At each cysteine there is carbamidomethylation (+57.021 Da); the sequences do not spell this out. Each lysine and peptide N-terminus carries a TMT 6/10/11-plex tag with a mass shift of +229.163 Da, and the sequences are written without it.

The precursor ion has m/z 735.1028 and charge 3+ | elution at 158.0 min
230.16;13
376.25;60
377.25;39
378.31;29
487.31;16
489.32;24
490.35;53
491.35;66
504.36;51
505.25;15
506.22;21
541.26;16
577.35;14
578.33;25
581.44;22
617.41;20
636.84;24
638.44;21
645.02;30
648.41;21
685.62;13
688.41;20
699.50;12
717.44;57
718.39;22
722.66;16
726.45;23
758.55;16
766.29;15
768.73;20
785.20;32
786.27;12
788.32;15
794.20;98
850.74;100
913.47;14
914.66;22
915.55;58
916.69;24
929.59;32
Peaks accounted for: b13++ = 850.74, b12++ = 794.20, y1+ = 376.25, b6+ = 915.55, y2+ = 504.36, b12-H2O++ = 785.20, y9++ = 645.02, b6+ isotope = 916.69, b9++ = 636.84, b14++ = 914.66, y4+ = 688.41, y3+ = 617.41, b11++ = 758.55, y2-NH3+ = 487.31, y2+ isotope = 505.25
Possible identities:
* MLLSLQPFLQDAIQK 90%
Elemental formula: C96[13C]8H173N21[15N]2O26S
Calculated monoisotopic mass: 2202.2852 Da
Precursor error: +0.6 ppm
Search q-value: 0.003
Protein match: Mediator of RNA polymerase II transcription subunit 13-like (MED13L, Q71F56)
Residues: 1326-1340
Species: Homo sapiens

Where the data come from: Sample source (organism): Homo sapiens. Conditions of this sample: fraction: 17. The peptides come from proteins digested with trypsin. Instrument: Orbitrap Fusion Lumos, CID. Fragments were measured at unit resolution, so match them within 0.5 m/z.